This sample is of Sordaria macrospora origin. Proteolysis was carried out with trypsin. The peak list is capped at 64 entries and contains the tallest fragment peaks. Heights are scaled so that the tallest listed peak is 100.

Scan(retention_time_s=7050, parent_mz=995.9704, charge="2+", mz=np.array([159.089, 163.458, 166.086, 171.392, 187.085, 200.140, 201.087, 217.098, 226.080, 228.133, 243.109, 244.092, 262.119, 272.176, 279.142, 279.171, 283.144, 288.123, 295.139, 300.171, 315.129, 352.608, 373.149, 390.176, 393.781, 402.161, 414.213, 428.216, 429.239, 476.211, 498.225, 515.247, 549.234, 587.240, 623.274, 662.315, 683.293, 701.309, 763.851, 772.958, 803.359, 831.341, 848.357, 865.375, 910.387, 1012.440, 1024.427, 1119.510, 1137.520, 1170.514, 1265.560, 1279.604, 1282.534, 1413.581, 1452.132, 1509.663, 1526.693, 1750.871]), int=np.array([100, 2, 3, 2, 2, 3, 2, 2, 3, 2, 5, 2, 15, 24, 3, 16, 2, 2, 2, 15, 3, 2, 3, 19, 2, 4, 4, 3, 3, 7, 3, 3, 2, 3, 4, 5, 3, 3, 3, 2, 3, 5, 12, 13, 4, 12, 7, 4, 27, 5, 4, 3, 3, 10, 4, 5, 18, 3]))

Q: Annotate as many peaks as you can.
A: 166.086: y(1), 279.171: y(2), 262.119: b(2), 390.176: b(3), 865.375: b(7), 1012.440: b(8), 1170.514: b(10), 1413.581: b(12), 1526.693: b(13), 373.149: b(3)-NH3, 848.357: b(7)-NH3, 1282.534: b(11)-NH3, 1509.663: b(13)-NH3, 200.140: internal NL-CO, 201.087: internal AE, 226.080: internal EN-H2O, 228.133: internal NL, 243.109: internal NQ, 244.092: internal EN, 272.176: internal LW-CO, 300.171: internal LW, 315.129: internal AEN, 402.161: internal SAEN, 414.213: internal NLW, 428.216: internal AENL, 476.211: internal PTNY, 159.089: imm W

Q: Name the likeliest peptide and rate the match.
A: FNQPTNYFSAENLWIF (prob. 0.99)

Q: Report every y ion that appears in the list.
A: y1 and y2.

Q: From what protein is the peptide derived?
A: NADP-dependent oxidoreductase domain-containing protein (SMACR_04649, A0A8S8ZGR5), residues 417 to 432.

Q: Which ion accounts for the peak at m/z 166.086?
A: The m/z 166.086 peak is y(1), meaning the last residue (F), charge 1+.